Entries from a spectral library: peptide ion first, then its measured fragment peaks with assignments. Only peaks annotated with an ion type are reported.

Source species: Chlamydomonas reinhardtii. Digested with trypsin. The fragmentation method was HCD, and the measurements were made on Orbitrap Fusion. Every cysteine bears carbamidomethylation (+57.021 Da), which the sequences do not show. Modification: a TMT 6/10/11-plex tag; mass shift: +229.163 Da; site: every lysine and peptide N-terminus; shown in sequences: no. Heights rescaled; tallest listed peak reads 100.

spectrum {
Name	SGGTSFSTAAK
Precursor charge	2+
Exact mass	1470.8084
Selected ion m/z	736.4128
230.1704 / 100.0 cleaved tag
317.2046 / 25.5 b1
376.2762 / 64.5 y1
431.2461 / 12.7 b3
447.3127 / 46.2 y2
504.2974 / 11.7 a4
518.3495 / 34.9 y3
532.2946 / 24.4 b4
619.3229 / 21.7 b5
619.4027 / 19.5 y4
706.4348 / 36.4 y5
727.4097 / 74.5 p-H2O^2
738.3978 / 21.3 a6
766.3943 / 25.0 b6
853.4206 / 29.5 b7
926.4741 / 10.6 a8
936.4668 / 11.4 b8-H2O
940.5336 / 37.5 y7
954.4708 / 34.8 b8
1007.5005 / 10.8 b9-H2O
1025.5046 / 49.9 b9
1041.5802 / 15.5 y8
1096.5457 / 41.4 b10
1155.6168 / 38.6 y10
}
Est. probability: 99%

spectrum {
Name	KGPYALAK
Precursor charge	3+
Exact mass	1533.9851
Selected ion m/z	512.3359
230.1707 / 54.9 cleaved tag
294.2191 / 18.0 b1^2
322.7288 / 30.9 b2^2
376.2758 / 40.8 y1
447.3141 / 82.5 y2
452.7880 / 59.7 b4^2
488.3067 / 100.0 b5^2
506.3380 / 11.4 p-H2O^3
544.8484 / 71.3 b6^2
560.3987 / 69.7 y3
580.3677 / 43.7 b7^2
587.4302 / 16.0 b1
631.4346 / 50.6 y4
794.4986 / 18.7 y5
891.5519 / 23.6 y6
948.5765 / 44.9 y7
975.6069 / 13.9 b5
1088.6877 / 14.8 b6
1159.7251 / 8.8 b7
}
Est. probability: 99%

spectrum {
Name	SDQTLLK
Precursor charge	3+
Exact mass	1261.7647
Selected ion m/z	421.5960
230.1707 / 12.4 cleaved tag
245.1841 / 1.4 y2^2
317.2041 / 4.7 b1
359.2492 / 1.6 y1-NH3
376.2764 / 75.4 y1
432.2303 / 40.1 b2
489.3610 / 100.0 y2
532.2947 / 7.3 a3
560.2894 / 39.2 b3
602.4461 / 12.1 y3
633.3431 / 12.8 a4
643.3271 / 22.8 b4-H2O
661.3375 / 34.7 b4
703.4984 / 1.4 y4
746.4283 / 2.5 a5
774.4230 / 4.6 b5
}
Est. probability: 99%

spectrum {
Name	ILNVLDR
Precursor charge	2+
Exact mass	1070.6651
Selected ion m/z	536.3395
158.0927 / 11.8 y1-NH3
175.1191 / 100.0 y1
230.1702 / 51.4 cleaved tag
272.1352 / 24.5 y2-H2O
273.1178 / 20.6 y2-NH3
290.1459 / 90.7 y2
315.2599 / 21.1 a1
343.2540 / 39.5 b1
456.3387 / 24.3 b2
527.3384 / 12.0 p-H2O^2
527.8317 / 14.8 p-NH3^2
570.3818 / 69.8 b3
616.3419 / 12.3 y5
641.4559 / 22.5 a4
669.4507 / 97.7 b4
729.4267 / 45.4 y6
782.5361 / 66.3 b5
897.5610 / 77.7 b6
}
Est. probability: 99%

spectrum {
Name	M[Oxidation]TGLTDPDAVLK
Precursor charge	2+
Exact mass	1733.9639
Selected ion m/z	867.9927
230.1704 / 6.2 cleaved tag
376.2758 / 7.4 y1
377.2046 / 1.9 b1
471.2762 / 1.2 b3-CH4SO
489.3604 / 5.9 y2
584.3600 / 2.5 b4-CH4SO
588.4271 / 1.9 y3
648.3561 / 1.3 b4
659.4666 / 10.2 y4
685.4058 / 1.7 b5-CH4SO
749.4040 / 1.1 b5
800.4363 / 20.7 b6-CH4SO
835.9911 / 100.0 p-CH4SO^2
858.9866 / 2.2 p-H2O^2
864.4337 / 10.7 b6
871.5460 / 30.7 y6
986.5734 / 3.0 y7
1012.5169 / 5.6 b8-CH4SO
1076.5190 / 2.4 b8
1087.6178 / 3.0 y8
1147.5542 / 1.3 b9
1182.6221 / 2.3 b10-CH4SO
1257.7268 / 4.0 y10
1295.7126 / 1.9 b11-CH4SO
1358.7751 / 2.6 y11
}
Est. probability: 99%

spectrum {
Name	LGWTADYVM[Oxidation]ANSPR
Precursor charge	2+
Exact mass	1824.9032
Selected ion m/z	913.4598
230.1705 / 9.6 cleaved tag
255.1453 / 3.8 y2-NH3
272.1720 / 2.2 y2
315.2596 / 4.5 a1
342.1773 / 1.6 y3-NH3
343.2544 / 6.5 b1
359.2030 / 1.0 y3
400.2762 / 4.4 b2
544.2842 / 1.8 y5
558.3611 / 3.5 a3
586.3577 / 4.2 b3
627.3232 / 1.6 y6-CH4SO
687.4041 / 2.9 b4
758.4417 / 1.6 b5
873.4677 / 14.5 b6
881.4615 / 100.0 p-CH4SO^2
889.4533 / 8.6 y8-CH4SO
904.4631 / 2.4 p-H2O^2
953.4512 / 2.6 y8
1004.4826 / 1.6 y9-CH4SO
1008.5378 / 2.6 a7
1036.5345 / 3.8 b7
1075.5217 / 2.4 y10-CH4SO
1107.6058 / 4.4 a8
1135.6021 / 3.0 b8
1176.5685 / 3.6 y11-CH4SO
1218.6396 / 1.1 b9-CH4SO
1240.5669 / 1.1 y11
}
Est. probability: 99%